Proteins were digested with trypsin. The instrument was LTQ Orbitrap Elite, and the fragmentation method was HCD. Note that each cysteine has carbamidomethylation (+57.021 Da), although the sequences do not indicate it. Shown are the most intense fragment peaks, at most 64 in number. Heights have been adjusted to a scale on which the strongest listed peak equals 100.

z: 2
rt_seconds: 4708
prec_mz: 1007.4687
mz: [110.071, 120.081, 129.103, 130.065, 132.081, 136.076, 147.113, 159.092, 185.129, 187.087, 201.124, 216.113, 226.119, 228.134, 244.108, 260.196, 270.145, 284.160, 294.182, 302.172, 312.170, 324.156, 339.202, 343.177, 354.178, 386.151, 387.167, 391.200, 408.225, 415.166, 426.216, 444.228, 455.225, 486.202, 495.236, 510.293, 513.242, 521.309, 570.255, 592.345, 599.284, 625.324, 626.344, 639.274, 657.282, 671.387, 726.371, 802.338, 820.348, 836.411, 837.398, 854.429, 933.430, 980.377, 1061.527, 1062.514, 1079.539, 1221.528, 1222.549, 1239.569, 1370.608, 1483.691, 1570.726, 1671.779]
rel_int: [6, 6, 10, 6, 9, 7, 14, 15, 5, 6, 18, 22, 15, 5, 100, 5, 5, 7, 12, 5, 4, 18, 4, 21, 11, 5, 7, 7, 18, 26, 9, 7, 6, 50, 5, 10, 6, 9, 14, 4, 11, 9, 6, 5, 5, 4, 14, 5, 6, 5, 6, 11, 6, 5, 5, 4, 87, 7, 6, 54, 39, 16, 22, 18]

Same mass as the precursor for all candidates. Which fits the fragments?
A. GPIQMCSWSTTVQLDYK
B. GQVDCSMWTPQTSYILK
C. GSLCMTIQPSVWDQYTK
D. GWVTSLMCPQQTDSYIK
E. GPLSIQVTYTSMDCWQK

Choose D, GWVTSLMCPQQTDSYIK. Matches (b and y ions) = 1 for A, 2 for B, 1 for C, 15 for D and 1 for E.

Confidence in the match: secure
Peaks accounted for: 147.11 is y1; 260.20 is y2; 510.29 is y4; 625.32 is y5; 726.37 is y6; 854.43 is y7; 1079.54 is y9; 1239.57 is y10; 1370.61 is y11; 1483.69 is y12; 1570.73 is y13; 1671.78 is y14; 244.11 is b2; 343.18 is b3; 444.23 is b4; 129.10 is y1-H2O; 836.41 is y7-H2O; 837.40 is y7-NH3; 1061.53 is y9-H2O; 1062.51 is y9-NH3; 1222.55 is y10-NH3; 426.22 is b4-H2O; 513.24 is b5-H2O; 216.11 is a2; 201.12 is internal VT; 226.12 is internal PQ; 284.16 is internal TSL-H2O; 302.17 is internal TSL; 354.18 is internal PQQ; 386.15 is internal CPQ; 455.23 is internal PQQT; 570.26 is internal PQQTD; 657.28 is internal PQQTDS; 136.08 is Imm-Y; 159.09 is Imm-W